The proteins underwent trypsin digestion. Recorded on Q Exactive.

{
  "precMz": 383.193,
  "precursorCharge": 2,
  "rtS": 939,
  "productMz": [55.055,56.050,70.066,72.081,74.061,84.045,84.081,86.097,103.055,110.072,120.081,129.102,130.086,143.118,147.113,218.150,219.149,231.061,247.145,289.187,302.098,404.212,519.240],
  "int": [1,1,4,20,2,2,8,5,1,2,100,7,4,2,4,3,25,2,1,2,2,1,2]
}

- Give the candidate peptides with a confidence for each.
  FVDDAAK [almost certain]

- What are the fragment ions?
  72.081: imm V
84.081: imm K-NH3
120.081: imm F
129.102: y(1)-H2O
130.086: y(1)-NH3
147.113: y(1)
218.150: y(2)
219.149: a(2)
231.061: int. DD
247.145: b(2)
289.187: y(3)
302.098: int. DDA
404.212: y(4)
519.240: y(5)

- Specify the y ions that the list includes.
  y1, y2, y3, y4 and y5.

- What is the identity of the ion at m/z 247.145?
  m/z 247.145 is assigned as b(2), that is, the first 2 residues (FV), charge 1+.